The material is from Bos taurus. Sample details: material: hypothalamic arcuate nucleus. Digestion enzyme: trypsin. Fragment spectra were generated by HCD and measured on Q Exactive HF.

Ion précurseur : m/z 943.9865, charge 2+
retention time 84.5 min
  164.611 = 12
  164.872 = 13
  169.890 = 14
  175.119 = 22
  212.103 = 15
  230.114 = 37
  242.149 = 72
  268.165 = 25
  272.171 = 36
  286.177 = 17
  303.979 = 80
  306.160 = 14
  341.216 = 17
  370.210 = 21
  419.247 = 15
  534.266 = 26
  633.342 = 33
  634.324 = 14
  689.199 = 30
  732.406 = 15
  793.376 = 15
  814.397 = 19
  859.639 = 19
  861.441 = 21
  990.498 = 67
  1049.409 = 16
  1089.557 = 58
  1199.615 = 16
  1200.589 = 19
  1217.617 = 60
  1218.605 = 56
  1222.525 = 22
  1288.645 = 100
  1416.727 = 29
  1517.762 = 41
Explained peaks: y1 (175.119), y2 (306.160), y3 (419.247), y4 (534.266), y5 (633.342), y6 (732.406), y7 (861.441), y8 (990.498), y9 (1089.557), y10 (1217.617), y11 (1288.645), y12 (1416.727), y13 (1517.762), b2 (242.149), b3 (370.210), y10-H2O (1199.615), y10-NH3 (1200.589), y14-H2O²⁺ (814.397), int QT-H2O (212.103), int QT (230.114)
Candidate peptides:
1. LQQTQAQVEEVVDIMR (confidence 99%)
Theoretical neutral mass: 1885.9568 Da
Precursor error: +0.9 ppm
Bonds covered: 14 of 15
Order not fixed by the main ion series: L1-Q2